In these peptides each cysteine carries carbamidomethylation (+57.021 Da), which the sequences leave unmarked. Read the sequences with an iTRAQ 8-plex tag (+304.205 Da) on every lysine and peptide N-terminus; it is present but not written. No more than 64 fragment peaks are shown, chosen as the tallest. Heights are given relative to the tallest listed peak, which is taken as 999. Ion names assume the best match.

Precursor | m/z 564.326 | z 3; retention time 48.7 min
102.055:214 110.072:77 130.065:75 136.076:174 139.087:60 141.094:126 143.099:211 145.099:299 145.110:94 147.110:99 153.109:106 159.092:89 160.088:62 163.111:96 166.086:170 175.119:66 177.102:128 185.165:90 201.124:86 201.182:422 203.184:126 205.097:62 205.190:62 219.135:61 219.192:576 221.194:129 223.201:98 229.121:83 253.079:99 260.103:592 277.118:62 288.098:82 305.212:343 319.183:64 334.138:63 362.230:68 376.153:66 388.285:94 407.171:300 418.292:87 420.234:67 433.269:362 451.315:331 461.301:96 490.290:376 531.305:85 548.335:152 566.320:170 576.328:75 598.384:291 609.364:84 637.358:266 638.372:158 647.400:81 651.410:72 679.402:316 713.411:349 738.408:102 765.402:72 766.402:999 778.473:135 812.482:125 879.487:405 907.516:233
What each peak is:
  166.086 y1
  598.384 y2
  713.411 y3
  812.482 y4
  420.234 y8^3
  433.269 b1
  490.290 b2
  637.358 b3
  766.402 b4
  879.487 b5
  609.364 a3
  738.408 a4
  334.138 int GFE
  647.400 int VDK
  102.055 immonium E
  305.212 tag ion
Peptide: QGFELVDKF - almost certain, 99%
Intensity explained: 38%
Species: Penaeus vannamei
Observed mass: 1689.956 Da
Cleavage: one end was not made by the enzyme
Stretches of unproven order: none

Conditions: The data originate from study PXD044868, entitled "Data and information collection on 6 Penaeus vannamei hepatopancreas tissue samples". Organism of origin: Penaeus vannamei. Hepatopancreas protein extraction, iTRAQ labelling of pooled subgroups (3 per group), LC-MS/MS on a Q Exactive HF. Sample details: material: hepatopancreas; treatment: white spot syndrome virus infection; time: 12 h post infection. enzyme=trypsin. The spectra were recorded on Q Exactive HF.